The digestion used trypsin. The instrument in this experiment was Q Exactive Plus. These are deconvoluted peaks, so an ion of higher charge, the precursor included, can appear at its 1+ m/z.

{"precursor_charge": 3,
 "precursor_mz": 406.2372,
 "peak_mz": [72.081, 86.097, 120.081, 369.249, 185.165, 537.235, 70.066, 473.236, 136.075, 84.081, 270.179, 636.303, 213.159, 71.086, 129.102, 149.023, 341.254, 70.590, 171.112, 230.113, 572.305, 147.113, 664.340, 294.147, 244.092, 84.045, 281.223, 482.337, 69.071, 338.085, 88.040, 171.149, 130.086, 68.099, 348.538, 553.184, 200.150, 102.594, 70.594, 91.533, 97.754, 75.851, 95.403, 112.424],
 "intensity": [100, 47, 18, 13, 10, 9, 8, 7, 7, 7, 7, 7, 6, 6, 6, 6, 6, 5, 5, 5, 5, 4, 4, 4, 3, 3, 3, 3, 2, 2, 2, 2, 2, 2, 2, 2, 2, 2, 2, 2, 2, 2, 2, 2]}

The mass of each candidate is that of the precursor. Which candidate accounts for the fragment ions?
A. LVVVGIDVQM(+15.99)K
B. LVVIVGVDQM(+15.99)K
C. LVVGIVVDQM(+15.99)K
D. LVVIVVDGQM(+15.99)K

LVVGIVVDQM(+15.99)K, option C. Matched b and y ions by option: 4 for A, 5 for B, 7 for C and 3 for D.

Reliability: 99%
Explained peaks:
- 72.081: imm. V
- 86.097: imm. L/I
- 369.249: b4
- 185.165: a2
- 537.235: y4
- 473.236: y4-64
- 84.081: imm. K-17
- 270.179: int. VGI
- 636.303: y5
- 213.159: b2
- 129.102: y1-18
- 341.254: a4
- 171.112: int. GI
- 572.305: y5-64
- 147.113: y1
- 294.147: y2
- 244.092: int. DQ
- 84.045: imm. Q-17
- 482.337: b5
- 88.040: imm. D
- 130.086: y1-17